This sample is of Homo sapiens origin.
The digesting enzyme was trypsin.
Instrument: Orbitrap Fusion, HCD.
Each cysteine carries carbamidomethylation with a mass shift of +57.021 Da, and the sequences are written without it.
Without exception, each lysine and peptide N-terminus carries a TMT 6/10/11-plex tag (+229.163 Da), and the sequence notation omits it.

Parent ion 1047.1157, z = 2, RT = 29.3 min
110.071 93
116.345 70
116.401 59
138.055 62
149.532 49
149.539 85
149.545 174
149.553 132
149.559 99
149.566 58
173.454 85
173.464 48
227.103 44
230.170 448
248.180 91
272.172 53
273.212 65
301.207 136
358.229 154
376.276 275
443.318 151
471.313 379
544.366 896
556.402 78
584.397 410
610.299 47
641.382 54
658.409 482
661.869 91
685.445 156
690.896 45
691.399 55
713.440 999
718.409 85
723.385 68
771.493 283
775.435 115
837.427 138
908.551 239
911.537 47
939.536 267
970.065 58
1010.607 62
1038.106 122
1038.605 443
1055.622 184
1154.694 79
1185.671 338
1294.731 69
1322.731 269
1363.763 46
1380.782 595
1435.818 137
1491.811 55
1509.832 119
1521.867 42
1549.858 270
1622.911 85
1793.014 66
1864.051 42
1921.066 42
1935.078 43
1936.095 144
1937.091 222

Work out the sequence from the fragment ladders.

The precursor at m/z 1047.1157, charge 2+, has a neutral mass of 2092.217 Da.

y ladder, read from the C-terminal end, beginning with water plus a proton (19.018):
y1 376.276: +357.258 = K(+229.16)
y3 544.366: +168.090 = a gap that could be A + P
y4 658.409: +114.043 = N
y5 771.493: +113.084 = L/I
y6 908.551: +137.058 = H
y7 1055.622: +147.071 = F
y8 1154.694: +99.072 = V
y10 1380.782: +226.088 = a gap that could be E + P
y11 1509.832: +129.050 = E
y12 1622.911: +113.079 = L/I
y14 1793.014: +170.103 = a gap that could be A + V, or G + L/I
Intact peptide (MH+) less the final y ion: 300.21 = A with the terminal +229.16

b ions in order from the N-terminus, measured from a proton (1.007):
b1 301.207: +300.200 = A with the terminal +229.16
b2 358.229: +57.022 = G
b3 471.313: +113.084 = L/I
b4 584.397: +113.084 = L/I
b5 713.440: +129.043 = E
b7 939.536: +226.096 = a gap that could be E + P
b8 1038.605: +99.069 = V
b9 1185.671: +147.066 = F
b10 1322.731: +137.060 = H
b11 1435.818: +113.087 = L/I
b12 1549.858: +114.040 = N
(MH+ - H2O) less the final b ion: 525.36 = a gap that this step does not resolve

Combined: AGLLE(226.096 Da)VFHLN(168.090 Da)K. These steps give only the mass of each gap. L stands for leucine or isoleucine, which have the same mass.

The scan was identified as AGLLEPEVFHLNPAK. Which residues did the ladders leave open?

PE weighs 226.095, for the gap of 226.096.
PA weighs 168.090, for the gap of 168.090.
Total: 2092.209 Da calculated, 2092.217 Da from the precursor.

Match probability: 0.99
Fragment matches: 376.28 is y1, 544.37 is y3, 658.41 is y4, 771.49 is y5, 908.55 is y6, 1055.62 is y7, 1154.69 is y8, 1380.78 is y10, 690.90 is y10^2, 1509.83 is y11, 1622.91 is y12, 1793.01 is y14, 301.21 is b1, 358.23 is b2, 471.31 is b3, 584.40 is b4, 713.44 is b5, 939.54 is b7, 1038.61 is b8, 1185.67 is b9, 1322.73 is b10, 661.87 is b10^2, 1435.82 is b11, 718.41 is b11^2, 1549.86 is b12, 775.44 is b12^2, 641.38 is y4-17, 1363.76 is y10-17, 1491.81 is y11-18, 273.21 is a1, 443.32 is a3, 556.40 is a4, 685.45 is a5, 911.54 is a7, 1010.61 is a8, 1294.73 is a10, 1521.87 is a12, 1038.11 is prec-18^2, 227.10 is internal EP, 610.30 is internal PEVFH, 723.39 is internal PEVFHL, 110.07 is immonium H, 230.17 is intact tag, 691.40 is y10^2 13C